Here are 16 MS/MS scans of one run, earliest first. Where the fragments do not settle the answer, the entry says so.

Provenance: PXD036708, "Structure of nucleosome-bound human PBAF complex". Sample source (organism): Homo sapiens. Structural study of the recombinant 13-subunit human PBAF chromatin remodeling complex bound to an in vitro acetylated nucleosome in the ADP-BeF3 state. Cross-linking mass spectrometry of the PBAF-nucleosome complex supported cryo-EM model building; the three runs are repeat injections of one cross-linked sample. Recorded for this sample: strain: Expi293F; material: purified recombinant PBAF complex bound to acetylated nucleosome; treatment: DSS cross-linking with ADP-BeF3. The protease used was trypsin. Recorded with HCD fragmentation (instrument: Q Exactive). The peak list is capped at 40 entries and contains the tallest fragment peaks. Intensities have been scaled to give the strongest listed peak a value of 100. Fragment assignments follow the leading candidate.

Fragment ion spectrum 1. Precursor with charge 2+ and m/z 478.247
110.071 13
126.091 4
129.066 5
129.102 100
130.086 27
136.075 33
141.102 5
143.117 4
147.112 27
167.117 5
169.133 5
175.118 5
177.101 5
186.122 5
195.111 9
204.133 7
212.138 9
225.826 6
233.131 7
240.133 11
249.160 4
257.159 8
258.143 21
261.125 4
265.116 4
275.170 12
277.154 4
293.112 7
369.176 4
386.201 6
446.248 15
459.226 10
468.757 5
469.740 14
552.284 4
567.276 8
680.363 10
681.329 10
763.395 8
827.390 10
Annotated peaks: y1-H2O at 129.102, immonium Y at 136.075, y1 at 147.112, y1-NH3 at 130.086, y2-NH3 at 258.143, p-CH4SO++ at 446.248, p-NH3++ at 469.740, y2 at 275.170, y5 at 680.363, y6 at 827.390, b5 at 681.329, b2-CH4SO at 212.138, y2-H2O at 257.159, y6-CH4SO at 763.395, y4 at 567.276, y3-H2O at 386.201, b4 at 552.284
Candidate sequences:
- KM[+15.9949]IYEQK [high]
Calculated monoisotopic mass: 954.4845 Da | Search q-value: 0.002 | Protein match: Ubiquitin carboxyl-terminal hydrolase isozyme L5 (UCHL5, Q9Y5K5) | Residues: 228-234 | Protein's organism: Homo sapiens | Observed mass: 954.479 Da

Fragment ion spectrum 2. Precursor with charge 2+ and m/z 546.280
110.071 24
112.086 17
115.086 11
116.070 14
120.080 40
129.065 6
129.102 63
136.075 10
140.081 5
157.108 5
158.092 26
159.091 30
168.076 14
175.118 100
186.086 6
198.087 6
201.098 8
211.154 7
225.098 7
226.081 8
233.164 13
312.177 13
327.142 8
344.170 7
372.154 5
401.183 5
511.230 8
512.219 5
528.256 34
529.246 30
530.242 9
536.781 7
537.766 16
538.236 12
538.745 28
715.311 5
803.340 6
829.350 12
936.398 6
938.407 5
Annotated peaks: y1 at 175.118, immonium F at 120.080, y1-NH3 at 158.092, immonium R-NH3 at 112.086, p-NH3++ at 537.766, y1-H2O at 157.108
Candidate sequences:
- RVFQEQER [low]
Observed mass: 1090.545 Da

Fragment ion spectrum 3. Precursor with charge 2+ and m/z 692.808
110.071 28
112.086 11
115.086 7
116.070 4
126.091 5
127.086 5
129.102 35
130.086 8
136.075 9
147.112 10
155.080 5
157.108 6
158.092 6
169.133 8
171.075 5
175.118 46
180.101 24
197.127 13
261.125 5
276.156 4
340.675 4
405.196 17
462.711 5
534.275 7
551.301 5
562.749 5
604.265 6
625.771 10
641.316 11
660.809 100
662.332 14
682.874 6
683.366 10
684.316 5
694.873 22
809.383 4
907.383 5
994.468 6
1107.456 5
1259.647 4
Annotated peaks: none made
Candidate sequences: not identified
Observed mass: 1383.601 Da

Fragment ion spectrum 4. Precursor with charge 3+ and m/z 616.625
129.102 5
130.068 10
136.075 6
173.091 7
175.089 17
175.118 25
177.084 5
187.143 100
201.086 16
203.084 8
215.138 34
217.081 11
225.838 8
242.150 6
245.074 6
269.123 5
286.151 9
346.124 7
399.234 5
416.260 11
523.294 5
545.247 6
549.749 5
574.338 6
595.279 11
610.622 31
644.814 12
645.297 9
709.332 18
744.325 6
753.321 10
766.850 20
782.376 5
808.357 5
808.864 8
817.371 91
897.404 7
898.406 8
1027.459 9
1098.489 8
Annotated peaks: a2 at 187.143, y14++ at 817.371, b2 at 215.138, p-H2O+++ at 610.622, y13++ at 766.850, y12++ at 709.332, y11++ at 644.814, TD internal at 217.081, y10++ at 595.279, y14-NH3++ at 808.864, TDE internal at 346.124, y4 at 574.338, y14+++ at 545.247, DE internal at 245.074, y1-H2O at 129.102, y14-H2O++ at 808.357
Candidate sequences:
- TLTDEVNSPDSDRRDK [fairly high]
Calculated monoisotopic mass: 1846.8657 Da | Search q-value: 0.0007 | Protein match: SWI/SNF complex subunit SMARCC2 (SMARCC2, Q8TAQ2) | Residues: 276-291 | Protein's organism: Homo sapiens | Observed mass: 1846.853 Da

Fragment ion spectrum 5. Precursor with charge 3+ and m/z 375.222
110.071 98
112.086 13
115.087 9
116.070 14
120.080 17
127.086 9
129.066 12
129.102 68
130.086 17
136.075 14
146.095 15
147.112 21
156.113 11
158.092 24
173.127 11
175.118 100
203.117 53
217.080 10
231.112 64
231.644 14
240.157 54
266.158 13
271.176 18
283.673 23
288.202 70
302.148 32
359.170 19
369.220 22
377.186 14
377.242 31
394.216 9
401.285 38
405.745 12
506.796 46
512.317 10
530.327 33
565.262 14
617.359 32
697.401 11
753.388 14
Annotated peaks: y1 at 175.118, immonium H at 110.071, y2 at 288.202, y3 at 401.285, y4 at 530.327, y5 at 617.359, y1-NH3 at 158.092, p-H2O+++ at 369.220, y2-NH3 at 271.176, b2 at 266.158, immonium R-NH3 at 112.086, SE internal at 217.080, y4-H2O at 512.317, b3 at 394.216
Candidate sequences:
- HKQLSELLR [high]
Calculated monoisotopic mass: 1122.6509 Da | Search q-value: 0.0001 | Observed mass: 1122.644 Da

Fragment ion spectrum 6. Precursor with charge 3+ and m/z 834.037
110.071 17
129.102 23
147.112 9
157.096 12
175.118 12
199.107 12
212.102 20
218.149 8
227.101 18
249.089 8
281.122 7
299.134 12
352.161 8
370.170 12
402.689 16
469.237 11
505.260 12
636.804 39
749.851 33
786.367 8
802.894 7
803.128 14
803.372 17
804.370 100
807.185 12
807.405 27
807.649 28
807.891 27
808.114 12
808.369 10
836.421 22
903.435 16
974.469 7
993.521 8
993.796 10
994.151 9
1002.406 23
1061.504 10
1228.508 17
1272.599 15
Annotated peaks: y8 at 804.370, y13++ at 636.804, y15++ at 749.851, b10 at 1002.406, y1-H2O at 129.102, PN internal at 212.102, PE internal at 227.101, b12 at 1228.508, y8++ at 402.689, y9 at 903.435, y13 at 1272.599, PE-CO internal at 199.107, y5 at 505.260, PNS internal at 299.134, PNSA internal at 370.170, PNSAV internal at 469.237, y11 at 1061.504, y1 at 147.112, y2 at 218.149, y8-H2O at 786.367, PNS-H2O internal at 281.122, y10 at 974.469
Candidate sequences:
- QENSSNSSPAPEPNSAVPSDGTEAK [fairly high]
Calculated monoisotopic mass: 2499.0997 Da | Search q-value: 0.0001 | Protein match: B-cell CLL/lymphoma 7 protein family member A (BCL7A, Q4VC05) | Residues: 107-131 | Protein's organism: Homo sapiens | Observed mass: 2499.089 Da

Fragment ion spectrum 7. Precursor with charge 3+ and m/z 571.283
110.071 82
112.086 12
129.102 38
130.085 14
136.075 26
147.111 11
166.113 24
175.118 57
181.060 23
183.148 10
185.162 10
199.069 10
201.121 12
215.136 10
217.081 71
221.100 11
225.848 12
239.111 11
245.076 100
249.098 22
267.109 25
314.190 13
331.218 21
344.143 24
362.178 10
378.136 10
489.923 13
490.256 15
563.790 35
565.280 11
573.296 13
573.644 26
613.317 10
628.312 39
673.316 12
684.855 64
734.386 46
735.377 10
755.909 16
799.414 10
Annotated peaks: b2 at 245.076, immonium H at 110.071, a2 at 217.081, y11++ at 684.855, y1 at 175.118, y12++ at 734.386, y10++ at 628.312, y9++ at 563.790, EH internal at 267.109, b3 at 344.143, y2++ at 166.113, EH-H2O internal at 249.098, y2 at 331.218, y2-NH3 at 314.190, immonium R-NH3 at 112.086, p-H2O+++ at 565.280, EH-CO internal at 239.111
Candidate sequences:
- DEVLEHELMVADRR [fairly high]
Calculated monoisotopic mass: 1710.8359 Da | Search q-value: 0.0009 | Protein match: Microspherule protein 1 (MCRS1, Q96EZ8) | Residues: 298-311 | Protein's organism: Homo sapiens | Observed mass: 1710.827 Da

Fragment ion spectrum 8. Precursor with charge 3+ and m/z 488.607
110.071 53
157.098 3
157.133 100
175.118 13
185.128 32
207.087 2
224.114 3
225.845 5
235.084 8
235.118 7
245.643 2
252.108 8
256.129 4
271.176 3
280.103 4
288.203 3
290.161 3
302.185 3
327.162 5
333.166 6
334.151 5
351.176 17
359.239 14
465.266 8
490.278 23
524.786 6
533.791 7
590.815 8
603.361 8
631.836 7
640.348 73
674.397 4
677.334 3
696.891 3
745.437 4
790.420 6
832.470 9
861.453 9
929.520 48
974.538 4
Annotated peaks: a2 at 157.133, y12++ at 640.348, immonium H at 110.071, y9 at 929.520, b2 at 185.128, y4 at 490.278, VNH internal at 351.176, y3 at 359.239, y1 at 175.118, y8 at 832.470, b9 at 861.453, NH internal at 252.108, y11++ at 590.815, y9++ at 465.266, y5 at 603.361, y12-NH3++ at 631.836, y10++ at 533.791, HP internal at 235.118, b8 at 790.420, y10-H2O++ at 524.786, PSAA internal at 327.162, b10 at 974.538, y7 at 745.437, y6 at 674.397, PSA internal at 256.129, NH-CO internal at 224.114, y2 at 288.203, y13++ at 696.891, y5++ at 302.185, y2-NH3 at 271.176, y4++ at 245.643
Candidate sequences:
- AIVNHPSAALMALR [high]
Calculated monoisotopic mass: 1462.8079 Da | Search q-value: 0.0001 | Protein match: AT-rich interactive domain-containing protein 2 (ARID2, Q68CP9) | Residues: 1732-1745 | Protein's organism: Homo sapiens | Observed mass: 1462.799 Da

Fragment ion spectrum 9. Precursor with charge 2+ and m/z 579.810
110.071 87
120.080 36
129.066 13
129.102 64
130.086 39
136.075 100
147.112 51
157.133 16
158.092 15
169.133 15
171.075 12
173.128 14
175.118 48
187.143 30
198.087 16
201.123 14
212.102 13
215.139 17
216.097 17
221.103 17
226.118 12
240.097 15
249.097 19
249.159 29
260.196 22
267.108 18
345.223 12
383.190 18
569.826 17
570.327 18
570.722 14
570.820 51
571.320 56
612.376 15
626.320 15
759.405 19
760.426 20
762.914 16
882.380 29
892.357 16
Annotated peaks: y1-H2O at 129.102, y1 at 147.112, y1-NH3 at 130.086, y2 at 260.196, y7-NH3 at 759.405, b4 at 383.190, y6-NH3 at 612.376, a2 at 171.075
Candidate sequences:
- [-17.0265]-QSALM[+15.9949]VNGVLK [fairly high]
Calculated monoisotopic mass: 1157.6114 Da | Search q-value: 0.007 | Protein match: SWI/SNF-related matrix-associated actin-dependent regulator of chromatin subfamily A member 4 (SMARCA4, P51532) | Residues: 745-755 | Protein's organism: Homo sapiens | Observed mass: 1157.605 Da

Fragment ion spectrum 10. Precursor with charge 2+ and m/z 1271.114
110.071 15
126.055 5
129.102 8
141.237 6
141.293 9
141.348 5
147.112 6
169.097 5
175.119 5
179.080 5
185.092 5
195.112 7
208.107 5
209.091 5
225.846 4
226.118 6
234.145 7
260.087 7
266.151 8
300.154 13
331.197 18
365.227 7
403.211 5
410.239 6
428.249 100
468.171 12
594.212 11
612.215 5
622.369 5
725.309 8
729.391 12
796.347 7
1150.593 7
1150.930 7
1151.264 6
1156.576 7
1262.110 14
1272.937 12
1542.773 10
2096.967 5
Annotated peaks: y4 at 428.249, y3 at 331.197, p-H2O++ at 1262.110, LEG internal at 300.154, b5-NH3 at 468.171, b8-NH3 at 725.309, y1-H2O at 129.102, y11 at 1156.576, PP internal at 195.112, SGD internal at 260.087, b9-NH3 at 796.347, y2 at 234.145, y4-H2O at 410.239, b2 at 226.118, y1 at 147.112, b2-H2O at 208.107, PS internal at 185.092, b22-NH3 at 2096.967, b2-NH3 at 209.091
Candidate sequences:
- QPSGDSGLAAETSAISQDLEGVPPSK [low]
Observed mass: 2540.213 Da

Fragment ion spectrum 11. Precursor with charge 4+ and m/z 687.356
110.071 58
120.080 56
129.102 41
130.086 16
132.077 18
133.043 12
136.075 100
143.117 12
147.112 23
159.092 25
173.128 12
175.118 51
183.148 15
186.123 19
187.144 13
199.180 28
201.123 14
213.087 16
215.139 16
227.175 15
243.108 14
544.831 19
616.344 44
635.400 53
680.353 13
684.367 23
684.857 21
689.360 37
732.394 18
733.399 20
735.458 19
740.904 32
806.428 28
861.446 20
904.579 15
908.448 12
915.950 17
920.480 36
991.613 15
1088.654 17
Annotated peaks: immonium Y at 136.075, immonium F at 120.080, y5 at 616.344, y1-H2O at 129.102, b16++ at 920.480, b13++ at 740.904, b14++ at 806.428, b12++ at 684.367, y1 at 147.112, b13-NH3++ at 732.394, y1-NH3 at 130.086, immonium C(cam) at 133.043
Candidate sequences:
- RPGDVNVRC[+57.0215]TVLLMLDYQPPQFK [fairly high]
Calculated monoisotopic mass: 2745.4095 Da | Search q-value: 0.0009 | Protein match: SWI/SNF-related matrix-associated actin-dependent regulator of chromatin subfamily D member 1 (SMARCD1, Q96GM5) | Residues: 274-296 | Protein's organism: Homo sapiens | Observed mass: 2745.395 Da

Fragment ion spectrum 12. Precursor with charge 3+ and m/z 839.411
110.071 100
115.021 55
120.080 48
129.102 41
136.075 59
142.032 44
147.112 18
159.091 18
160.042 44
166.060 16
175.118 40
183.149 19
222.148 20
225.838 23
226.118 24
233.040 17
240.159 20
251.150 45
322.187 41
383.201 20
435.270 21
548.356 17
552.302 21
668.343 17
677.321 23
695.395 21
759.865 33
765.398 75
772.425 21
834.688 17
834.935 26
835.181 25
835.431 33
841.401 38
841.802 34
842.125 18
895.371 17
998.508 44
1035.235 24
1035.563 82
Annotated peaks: immonium H at 110.071, immonium Y at 136.075, immonium F at 120.080, y9 at 998.508, y1-H2O at 129.102, b12++ at 759.865, b11-H2O++ at 677.321, y1 at 147.112
Candidate sequences:
- HREDIEDYISLFPLDDVQPSK [low]
Observed mass: 2515.211 Da

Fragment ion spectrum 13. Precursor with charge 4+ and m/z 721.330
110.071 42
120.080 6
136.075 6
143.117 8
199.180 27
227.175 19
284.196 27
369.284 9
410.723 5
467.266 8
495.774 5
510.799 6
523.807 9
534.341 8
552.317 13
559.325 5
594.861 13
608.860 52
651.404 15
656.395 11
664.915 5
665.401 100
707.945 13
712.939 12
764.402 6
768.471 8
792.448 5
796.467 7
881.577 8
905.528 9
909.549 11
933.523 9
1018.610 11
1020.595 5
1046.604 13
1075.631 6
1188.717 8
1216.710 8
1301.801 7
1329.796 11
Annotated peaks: immonium H at 110.071, y6 at 764.402, immonium Y at 136.075, immonium F at 120.080
Candidate sequences:
- NQEYETLDHLEC[+57.0215]DLNLMFENAKR [low]
Observed mass: 2881.291 Da

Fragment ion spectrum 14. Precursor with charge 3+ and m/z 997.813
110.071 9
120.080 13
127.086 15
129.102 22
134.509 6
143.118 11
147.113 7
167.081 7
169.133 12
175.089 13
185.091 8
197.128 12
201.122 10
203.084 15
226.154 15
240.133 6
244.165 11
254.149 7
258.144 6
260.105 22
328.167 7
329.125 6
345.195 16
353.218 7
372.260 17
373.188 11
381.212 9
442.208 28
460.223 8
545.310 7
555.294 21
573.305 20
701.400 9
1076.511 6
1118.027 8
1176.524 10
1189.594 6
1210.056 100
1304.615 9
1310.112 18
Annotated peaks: y21++ at 1210.056, b5-H2O at 442.208, y1-H2O at 129.102, b3 at 260.105, b6-H2O at 555.294, b6 at 573.305, y23++ at 1310.112, y3 at 372.260, a4 at 345.195, PK internal at 226.154, b2 at 203.084, a2 at 175.089, immonium F at 120.080, PV internal at 197.128, PV-CO internal at 169.133, b4 at 373.188, IS internal at 201.122, y11 at 1304.615, PSPV internal at 381.212, b5 at 460.223, y19++ at 1118.027, PS internal at 185.091, PVM internal at 328.167, a6 at 545.310, PS-H2O internal at 167.081, y1 at 147.113, y10 at 1189.594, GIS-H2O internal at 240.133, y9 at 1076.511, GIS internal at 258.144
Candidate sequences:
- AMGISIPSPVMENNFVDLTEDTEEPKK [fairly high]
Calculated monoisotopic mass: 2990.4253 Da | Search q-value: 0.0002 | Protein match: Bromodomain-containing protein 7 (BRD7, Q9NPI1) | Residues: 614-640 | Protein's organism: Homo sapiens | Observed mass: 2990.417 Da

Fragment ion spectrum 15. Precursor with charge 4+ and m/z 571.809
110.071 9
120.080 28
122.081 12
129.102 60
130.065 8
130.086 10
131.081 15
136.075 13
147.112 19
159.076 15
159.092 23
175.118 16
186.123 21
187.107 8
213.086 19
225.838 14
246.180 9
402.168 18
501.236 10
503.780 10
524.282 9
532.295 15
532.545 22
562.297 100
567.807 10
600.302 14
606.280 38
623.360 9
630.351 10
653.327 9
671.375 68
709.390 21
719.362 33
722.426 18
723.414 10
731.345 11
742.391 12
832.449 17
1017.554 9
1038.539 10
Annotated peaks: y17+++ at 671.375, y5 at 606.280, y6 at 719.362, immonium W at 159.092, y18++++ isotope at 532.545, y18+++ at 709.390, y7 at 832.449, y1 at 175.118, b2 at 159.076, a2 at 131.081, y18++++ at 532.295, y17++++ at 503.780, y11++ at 630.351
Candidate sequences:
- ASNPDLKLWEIGKIIGGMWR [fairly high]
Calculated monoisotopic mass: 2283.2198 Da | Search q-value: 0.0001 | Protein match: SWI/SNF-related matrix-associated actin-dependent regulator of chromatin subfamily E member 1 (SMARCE1, Q969G3) | Residues: 86-105 | Protein's organism: Homo sapiens | Observed mass: 2283.207 Da

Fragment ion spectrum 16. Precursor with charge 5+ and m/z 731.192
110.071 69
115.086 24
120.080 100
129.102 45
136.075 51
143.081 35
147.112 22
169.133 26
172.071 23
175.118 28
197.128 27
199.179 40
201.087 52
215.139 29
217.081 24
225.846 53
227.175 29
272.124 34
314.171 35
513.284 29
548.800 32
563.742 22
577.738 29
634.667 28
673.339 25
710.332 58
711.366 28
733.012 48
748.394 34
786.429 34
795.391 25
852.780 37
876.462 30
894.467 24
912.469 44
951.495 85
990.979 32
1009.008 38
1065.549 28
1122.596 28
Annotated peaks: immonium F at 120.080, y16++ at 951.495, immonium H at 110.071, y1-H2O at 129.102, b9 at 912.469, y17++ at 1009.008, y22+++ at 852.780, AEL internal at 314.171, AAE internal at 272.124, y19+++ at 748.394, y23+++ at 876.462, y16+++ at 634.667, y18++ at 1065.549, b9-H2O at 894.467, y1 at 147.112
Candidate sequences:
- QLGLDTLGNIAAELLLDPVDFKTTHLMFHTVTK [fairly high]
Calculated monoisotopic mass: 3650.9382 Da | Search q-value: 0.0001 | Protein match: AT-rich interactive domain-containing protein 2 (ARID2, Q68CP9) | Residues: 329-361 | Protein's organism: Homo sapiens | Observed mass: 3650.924 Da